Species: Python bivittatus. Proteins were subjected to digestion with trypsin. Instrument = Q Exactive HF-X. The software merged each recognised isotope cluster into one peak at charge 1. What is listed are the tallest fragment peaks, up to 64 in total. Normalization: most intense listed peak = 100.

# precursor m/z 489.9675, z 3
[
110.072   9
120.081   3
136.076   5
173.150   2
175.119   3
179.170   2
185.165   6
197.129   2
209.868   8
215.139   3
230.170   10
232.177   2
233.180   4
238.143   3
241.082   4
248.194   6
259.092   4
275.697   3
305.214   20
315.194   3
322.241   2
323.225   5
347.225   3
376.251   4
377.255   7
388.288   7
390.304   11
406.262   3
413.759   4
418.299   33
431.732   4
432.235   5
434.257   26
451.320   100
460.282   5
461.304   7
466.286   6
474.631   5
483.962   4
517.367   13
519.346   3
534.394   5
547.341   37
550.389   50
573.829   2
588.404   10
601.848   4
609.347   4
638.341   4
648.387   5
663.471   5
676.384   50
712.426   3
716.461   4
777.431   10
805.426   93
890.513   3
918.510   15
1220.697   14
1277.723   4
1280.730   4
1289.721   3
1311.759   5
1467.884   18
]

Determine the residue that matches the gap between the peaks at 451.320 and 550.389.
Gap: 99.069 | Match: valine (V) | Residue mass: 99.068

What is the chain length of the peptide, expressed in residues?
Length: 7 residues.

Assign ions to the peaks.
451.320 → y1
550.389 → y2
275.697 → y2 2+
663.471 → y3
434.257 → b1
547.341 → b2
676.384 → b3
805.426 → b4
918.510 → b5
406.262 → a1
519.346 → a2
648.387 → a3
777.431 → a4
890.513 → a5
483.962 → prec-H2O 3+
1467.884 → prec
241.082 → internal EE-H2O
259.092 → internal EE
305.214 → whole tag

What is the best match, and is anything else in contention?
(+304.21)-ELEELVK(+304.21)
Posterior probability: 0.99

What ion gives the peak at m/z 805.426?
m/z 805.426 is labelled b4, which refers to the first 4 residues (ELEE), charge 1+.

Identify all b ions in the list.
b1, b2, b3, b4 and b5.